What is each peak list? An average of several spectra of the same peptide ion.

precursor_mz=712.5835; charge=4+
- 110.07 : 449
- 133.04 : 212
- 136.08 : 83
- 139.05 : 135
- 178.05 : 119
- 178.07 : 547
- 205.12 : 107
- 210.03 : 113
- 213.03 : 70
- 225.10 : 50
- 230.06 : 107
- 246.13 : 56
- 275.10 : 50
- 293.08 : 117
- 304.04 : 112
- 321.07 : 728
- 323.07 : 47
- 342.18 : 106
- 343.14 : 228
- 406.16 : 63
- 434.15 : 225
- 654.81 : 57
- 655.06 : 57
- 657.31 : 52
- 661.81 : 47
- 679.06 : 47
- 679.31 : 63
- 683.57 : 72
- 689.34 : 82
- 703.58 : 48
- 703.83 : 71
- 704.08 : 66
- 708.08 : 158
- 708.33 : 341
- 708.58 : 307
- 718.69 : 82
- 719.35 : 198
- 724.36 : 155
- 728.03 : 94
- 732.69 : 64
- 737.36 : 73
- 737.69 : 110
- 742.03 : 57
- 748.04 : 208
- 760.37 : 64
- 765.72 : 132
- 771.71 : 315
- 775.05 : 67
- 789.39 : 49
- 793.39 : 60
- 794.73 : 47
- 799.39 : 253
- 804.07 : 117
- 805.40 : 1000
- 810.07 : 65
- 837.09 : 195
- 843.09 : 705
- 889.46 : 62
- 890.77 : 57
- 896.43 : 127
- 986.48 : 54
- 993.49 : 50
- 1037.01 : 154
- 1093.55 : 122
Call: C[+57.0215]C[+57.0215]ITAAPYRGISC[+57.0215]YRGLTGGFGSHSV
ID confidence: 0.90
Modified residues: carbamidomethylation on C1, carbamidomethylation on C2 and carbamidomethylation on C13
Molecular formula: C121H187N37O37S3
Calculated mass: 2846.3051 Da
Matched intensity: 55%
Cleavages seen: 8 of 25
Order not shown by the fragments: P7-S23, S25-V26
Annotated peaks: 110.07 Imm-H, 133.04 a1+, 136.08 Imm-Y, 205.12 y2+, 225.10 internal SH, 293.08 a2+, 321.07 b2+, 342.18 y3+, 406.16 a3+, 434.15 b3+, 708.08 precursor-H2O++++, 708.33 precursor-NH3++++, 708.58 precursor-NH3++++ iso1, 724.36 y20+++, 748.04 y21+++, 771.71 y22+++, 805.40 y23+++, 843.09 y24+++, 896.43 y25+++

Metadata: The sample was taken from Homo sapiens. The experiment used HCD for fragmentation.